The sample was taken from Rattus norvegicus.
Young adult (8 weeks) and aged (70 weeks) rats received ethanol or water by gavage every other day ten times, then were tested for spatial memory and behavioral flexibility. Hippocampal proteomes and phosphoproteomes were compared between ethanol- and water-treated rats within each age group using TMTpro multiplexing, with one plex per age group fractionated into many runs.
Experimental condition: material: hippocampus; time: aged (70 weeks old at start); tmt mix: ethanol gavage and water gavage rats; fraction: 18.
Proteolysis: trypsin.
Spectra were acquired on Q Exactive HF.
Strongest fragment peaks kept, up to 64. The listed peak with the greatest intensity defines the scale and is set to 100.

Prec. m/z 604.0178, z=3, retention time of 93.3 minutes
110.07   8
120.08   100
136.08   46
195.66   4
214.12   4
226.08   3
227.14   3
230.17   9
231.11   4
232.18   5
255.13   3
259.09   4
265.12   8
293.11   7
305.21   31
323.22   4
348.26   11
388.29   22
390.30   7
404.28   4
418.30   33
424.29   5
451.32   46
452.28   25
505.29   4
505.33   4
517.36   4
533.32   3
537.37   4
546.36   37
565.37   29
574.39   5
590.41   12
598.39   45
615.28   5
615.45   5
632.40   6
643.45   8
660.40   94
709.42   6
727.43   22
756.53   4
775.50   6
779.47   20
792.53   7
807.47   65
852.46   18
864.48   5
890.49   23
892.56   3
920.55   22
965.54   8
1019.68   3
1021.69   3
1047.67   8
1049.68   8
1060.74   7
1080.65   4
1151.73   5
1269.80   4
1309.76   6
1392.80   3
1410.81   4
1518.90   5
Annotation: imm. F at 120.08, imm. Y at 136.08, internal-YE-CO at 265.12, internal-YE at 293.11, whole tag at 305.21, a1 at 390.30, b1 at 418.30, y1 at 451.32, b2 at 546.36, y2 at 598.39, a3 at 632.40, b3 at 660.40, y3-H2O at 709.42, y3 at 727.43, a4 at 779.47, b4 at 807.47, y4 at 890.49, a5 at 892.56, b5 at 920.55
Sequences that fit:
  (tmtpro)-IQNFLYEFK(tmtpro) - 0.99
Mods: a TMTpro tag on the N-terminus and a TMTpro tag on K9
Mass error: -0.3 ppm
Explained intensity: 67%
Bond coverage: 8 of 8
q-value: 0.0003
Taxon: Rattus norvegicus
Measured neutral mass: 1809.032 Da
Order not shown by the fragments: none